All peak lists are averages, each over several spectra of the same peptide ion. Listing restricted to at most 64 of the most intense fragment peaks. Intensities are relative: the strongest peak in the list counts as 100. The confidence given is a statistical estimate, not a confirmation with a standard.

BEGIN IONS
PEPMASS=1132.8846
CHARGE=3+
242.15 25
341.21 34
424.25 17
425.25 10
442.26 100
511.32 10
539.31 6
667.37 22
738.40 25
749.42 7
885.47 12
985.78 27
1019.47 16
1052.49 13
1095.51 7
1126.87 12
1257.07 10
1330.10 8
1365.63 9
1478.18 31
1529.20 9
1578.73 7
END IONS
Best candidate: LQVTPGAAFTEC[+57.0215]NELNFQGLYMYHTPLGPK, 90%
Modifications: carbamidomethylation on C12
Elemental formula: C154H230N38O45S2
Theoretical neutral mass: 3395.6319 Da
Explained intensity: 85%
Bond coverage: 9 of 29
Order taken from the database: L1-Q2, G6-A7, T10-Y23, H24-T25, P26-K30
Marked peaks:
242.15 b2
341.21 b3
424.25 b4-18
425.25 b4-18 iso1
442.26 b4
511.32 y5
539.31 b5
667.37 b7
738.40 b8
749.42 y7
885.47 b9
1019.47 y27^3+
1052.49 y18-18^2+
1126.87 p-18^3+
1330.10 y22^2+
1365.63 y23^2+
1478.18 y26^2+

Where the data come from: Sample source (organism): Zea mays. Fragmented by CID.